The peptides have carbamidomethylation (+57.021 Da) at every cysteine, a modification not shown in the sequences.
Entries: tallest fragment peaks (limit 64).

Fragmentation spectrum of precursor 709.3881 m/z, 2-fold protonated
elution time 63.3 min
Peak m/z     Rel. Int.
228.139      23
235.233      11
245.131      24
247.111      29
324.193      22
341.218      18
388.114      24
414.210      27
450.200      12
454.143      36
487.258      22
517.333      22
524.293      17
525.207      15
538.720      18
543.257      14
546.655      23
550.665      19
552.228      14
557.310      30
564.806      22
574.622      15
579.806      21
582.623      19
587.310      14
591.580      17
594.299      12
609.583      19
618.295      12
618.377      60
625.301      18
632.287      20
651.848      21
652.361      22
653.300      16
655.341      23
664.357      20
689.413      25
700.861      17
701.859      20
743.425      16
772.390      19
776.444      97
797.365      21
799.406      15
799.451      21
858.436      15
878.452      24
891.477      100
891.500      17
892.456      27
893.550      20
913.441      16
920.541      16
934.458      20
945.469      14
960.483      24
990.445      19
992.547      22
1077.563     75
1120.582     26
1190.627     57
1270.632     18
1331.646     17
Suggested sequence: VQIWDSATGTLVK [99%]
PTMs: none | Formula: C64H104N16O20 | Theoretical neutral mass: 1416.7613 Da | Protein: U3 small nucleolar RNA-associated protein 4 homolog (UTP4, A0AAA9RV48) | Residues: 208-220 | Precursor neutral mass: 1416.762 Da | Order not shown by the fragments: V1-Q2, G9-K13
Ions assigned: y_9 (891.48) | y_8 (776.44) | y_10 (1077.56) | y_6 (618.38) | y_11 (1190.63) | y_7 (689.41) | b_3-NH3 (324.19) | y_5 (517.33) | b_3 (341.22) | b_5-NH3 (625.30) | precursor-NH3++ (700.86) | int(QIWD) (543.26) | y_11-NH3++ (587.31)

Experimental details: Sampled organism(s): Bos taurus. Enzymatic digestion was performed using trypsin. Analysis was carried out on timsTOF Pro.